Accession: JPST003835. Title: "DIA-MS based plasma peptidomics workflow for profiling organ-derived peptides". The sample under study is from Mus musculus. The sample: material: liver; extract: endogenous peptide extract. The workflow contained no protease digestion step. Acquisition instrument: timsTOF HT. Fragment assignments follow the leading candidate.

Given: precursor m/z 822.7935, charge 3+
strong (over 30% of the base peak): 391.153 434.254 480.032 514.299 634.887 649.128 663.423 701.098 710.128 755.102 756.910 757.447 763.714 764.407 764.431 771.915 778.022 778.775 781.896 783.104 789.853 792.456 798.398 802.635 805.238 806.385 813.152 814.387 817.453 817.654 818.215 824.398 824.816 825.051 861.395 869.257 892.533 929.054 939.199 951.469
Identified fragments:
| m/z | ion |
|---|---|
| 514.299 | b9^2 |
| 634.887 | b11^2 +KL |
| 792.456 | b14^2 +DLS |
| 892.533 | b16^2 +SL |
Best hit: RELTKALNTKLDLSSLAYSGKGT [weak, 60%]